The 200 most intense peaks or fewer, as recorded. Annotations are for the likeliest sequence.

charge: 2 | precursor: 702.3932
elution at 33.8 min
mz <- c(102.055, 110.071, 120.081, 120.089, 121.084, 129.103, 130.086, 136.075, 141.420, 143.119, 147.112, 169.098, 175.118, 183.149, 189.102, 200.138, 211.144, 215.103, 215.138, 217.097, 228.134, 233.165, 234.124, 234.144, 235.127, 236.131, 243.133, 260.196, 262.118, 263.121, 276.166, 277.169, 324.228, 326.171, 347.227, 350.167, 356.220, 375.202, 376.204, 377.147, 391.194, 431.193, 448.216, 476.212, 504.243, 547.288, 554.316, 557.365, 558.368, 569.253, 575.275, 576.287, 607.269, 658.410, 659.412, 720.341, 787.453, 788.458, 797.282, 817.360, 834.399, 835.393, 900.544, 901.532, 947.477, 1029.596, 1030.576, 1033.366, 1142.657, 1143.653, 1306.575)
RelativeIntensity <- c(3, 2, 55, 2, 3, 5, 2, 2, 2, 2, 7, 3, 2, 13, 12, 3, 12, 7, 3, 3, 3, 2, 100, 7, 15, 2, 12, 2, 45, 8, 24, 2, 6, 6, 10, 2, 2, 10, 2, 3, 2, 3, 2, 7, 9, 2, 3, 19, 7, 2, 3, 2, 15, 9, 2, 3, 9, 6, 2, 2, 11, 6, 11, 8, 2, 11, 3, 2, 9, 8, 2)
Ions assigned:
y1 +K: 147.112
y2 +S: 234.144
y3 +L: 347.227
y5 +PI: 557.365
y6 +T: 658.410
y7 +E: 787.453
y8 +I: 900.544
y10 +LE: 1142.657
b2 +[+57.0215]-GF: 262.118
b3 +L: 375.202
b4 +E: 504.243
y1-H2O: 129.103
y1-NH3: 130.086
a2: 234.124
internal PI-CO: 183.149
internal PI: 211.144
internal LE-CO: 215.138
internal LE: 243.133
internal PIL: 324.228
internal LEI: 356.220
immonium E: 102.055
immonium F: 120.081
immonium F iso1: 121.084
a2 iso1: 235.127
a2 iso2: 236.131
b2 iso1: 263.121
b3 iso1: 376.204
y5 iso1: 558.368
y6 iso1: 659.412
y7 iso1: 788.458
y10 iso1: 1143.653
Hits:
* [+57.0215]-GFLEIETPILSK - moderate
Neutral mass: 1402.772 Da

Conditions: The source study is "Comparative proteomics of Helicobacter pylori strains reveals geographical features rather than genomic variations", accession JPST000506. Sample details: organism: Helicobacter pylori. Protein cleavage by trypsin.